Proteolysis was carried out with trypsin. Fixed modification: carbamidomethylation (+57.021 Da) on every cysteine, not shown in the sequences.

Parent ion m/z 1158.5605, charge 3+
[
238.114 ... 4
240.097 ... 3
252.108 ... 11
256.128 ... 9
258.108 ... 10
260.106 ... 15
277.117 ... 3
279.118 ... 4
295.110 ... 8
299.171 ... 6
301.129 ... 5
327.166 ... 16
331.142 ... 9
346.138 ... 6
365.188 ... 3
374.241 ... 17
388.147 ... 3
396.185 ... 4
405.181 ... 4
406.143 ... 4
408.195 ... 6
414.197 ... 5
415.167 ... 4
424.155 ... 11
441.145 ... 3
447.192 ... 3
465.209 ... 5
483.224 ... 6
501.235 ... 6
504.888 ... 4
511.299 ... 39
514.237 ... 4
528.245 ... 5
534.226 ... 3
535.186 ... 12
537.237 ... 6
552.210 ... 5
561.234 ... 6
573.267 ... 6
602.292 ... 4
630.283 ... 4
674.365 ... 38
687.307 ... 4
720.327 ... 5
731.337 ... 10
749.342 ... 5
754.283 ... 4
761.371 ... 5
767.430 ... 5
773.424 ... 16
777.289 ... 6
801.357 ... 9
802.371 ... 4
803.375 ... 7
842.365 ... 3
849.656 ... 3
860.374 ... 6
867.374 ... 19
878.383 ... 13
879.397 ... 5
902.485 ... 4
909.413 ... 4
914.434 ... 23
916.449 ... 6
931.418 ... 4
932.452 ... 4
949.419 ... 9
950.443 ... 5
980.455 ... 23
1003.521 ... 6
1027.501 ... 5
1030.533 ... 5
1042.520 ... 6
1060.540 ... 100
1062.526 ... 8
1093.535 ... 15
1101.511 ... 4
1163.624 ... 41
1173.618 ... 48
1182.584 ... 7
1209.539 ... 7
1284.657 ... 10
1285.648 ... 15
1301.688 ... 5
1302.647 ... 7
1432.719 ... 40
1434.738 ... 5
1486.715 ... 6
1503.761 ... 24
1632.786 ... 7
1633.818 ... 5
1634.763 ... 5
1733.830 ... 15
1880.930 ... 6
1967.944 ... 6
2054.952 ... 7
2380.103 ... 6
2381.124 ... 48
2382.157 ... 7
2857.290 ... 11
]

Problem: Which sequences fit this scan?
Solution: LAMQEFM[Oxidation]ILPTGASSFTEAMQIGTEVYHNLK
Assignment confidence: confident

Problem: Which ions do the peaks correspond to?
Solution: internal QE-H2O (240.097); internal HN (252.108); internal PTG (256.128); internal QE (258.108); internal MQ (260.106); internal EF (277.117); internal FM[Oxidation] (295.110); internal QIG (299.171); internal YH (301.129); internal PTGA (327.166); internal AMQ (331.142); y3 (374.241); internal EFM[Oxidation]-H2O (406.143); internal FM[Oxidation]I (408.195); internal PTGAS (414.197); internal YHN (415.167); internal EFM[Oxidation] (424.155); y4 (511.299); internal VYHN (514.237); internal EFM[Oxidation]I (537.237); internal QEFM[Oxidation] (552.210); b5 (573.267); y5 (674.365); b6 (720.327); y6 (773.424); b7-CH4SO (803.375); b7 (867.374); y7 (902.485); y16-NH3^2 (932.452); b8 (980.455); y8 (1003.521); y9-H2O (1042.520); y9 (1060.540); b9 (1093.535); y10 (1173.618); y22-NH3^2 (1182.584); y11-NH3 (1284.657); y11 (1301.688); y12 (1432.719); y13-NH3 (1486.715); y13 (1503.761); y14 (1632.786); y15 (1733.830); y16 (1880.930); y17 (1967.944); y18 (2054.952); y22 (2381.124)

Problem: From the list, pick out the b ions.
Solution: b5, b6, b7, b8 and b9.

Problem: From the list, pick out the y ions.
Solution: y3, y4, y5, y6, y7, y8, y9, y10, y11, y12, y13, y14, y15, y16, y17, y18 and y22.

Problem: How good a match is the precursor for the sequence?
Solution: The calculated m/z comes out at 1158.5645, for an error of -3.5 ppm.

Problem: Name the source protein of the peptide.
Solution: Enolase (ENO, Q27877), residues 163 to 193; the same sequence is also encoded elsewhere (other genes: 1).